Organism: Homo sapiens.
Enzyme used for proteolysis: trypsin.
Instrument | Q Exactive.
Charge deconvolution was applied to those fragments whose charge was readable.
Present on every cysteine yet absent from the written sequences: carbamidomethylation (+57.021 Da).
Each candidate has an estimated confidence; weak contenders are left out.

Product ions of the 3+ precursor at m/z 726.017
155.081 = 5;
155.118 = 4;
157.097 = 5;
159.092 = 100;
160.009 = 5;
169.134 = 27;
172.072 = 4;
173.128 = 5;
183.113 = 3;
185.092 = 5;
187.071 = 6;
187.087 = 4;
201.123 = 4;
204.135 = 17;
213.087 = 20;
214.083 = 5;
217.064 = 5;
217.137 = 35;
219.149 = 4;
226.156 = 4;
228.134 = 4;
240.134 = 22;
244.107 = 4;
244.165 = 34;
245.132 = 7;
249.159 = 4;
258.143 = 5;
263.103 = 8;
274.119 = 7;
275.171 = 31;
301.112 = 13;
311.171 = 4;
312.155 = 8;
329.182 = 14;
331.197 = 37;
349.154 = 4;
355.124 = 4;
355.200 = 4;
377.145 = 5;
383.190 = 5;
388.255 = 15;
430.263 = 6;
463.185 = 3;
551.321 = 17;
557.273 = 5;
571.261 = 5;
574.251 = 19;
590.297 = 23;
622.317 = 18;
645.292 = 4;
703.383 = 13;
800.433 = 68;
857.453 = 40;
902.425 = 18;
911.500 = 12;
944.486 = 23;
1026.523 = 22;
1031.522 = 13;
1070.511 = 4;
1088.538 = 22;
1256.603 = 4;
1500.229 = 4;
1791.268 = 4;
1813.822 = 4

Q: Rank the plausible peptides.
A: EKAPDVFDWGSSGPLCVSPK
Probability: 99%
Runners-up: none found

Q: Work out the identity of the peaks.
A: 155.081 = internal-GP, 157.097 = y_3-H2O²⁺, 159.092 = imm(W), 185.092 = internal-SP, 213.087 = internal-PD, 226.156 = y_2-H2O, 240.134 = b_2-H2O, 244.107 = internal-WG, 244.165 = y_2, 258.143 = b_2, 263.103 = internal-FD, 311.171 = b_3-H2O, 312.155 = b_3-NH3, 329.182 = b_3, 331.197 = y_3, 355.200 = internal-SGPL, 383.190 = internal-APDV, 430.263 = y_4, 557.273 = internal-PLCVS, 574.251 = internal-PDVFD, 590.297 = y_5, 622.317 = b_6-H2O, 703.383 = y_6, 800.433 = y_7, 857.453 = y_8, 902.425 = b_8, 944.486 = y_9, 1031.522 = y_10, 1088.538 = y_11, 1256.603 = y_12-H2O

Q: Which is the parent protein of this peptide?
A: Complement component C1q receptor (CD93, Q9NPY3), residues 242 to 261.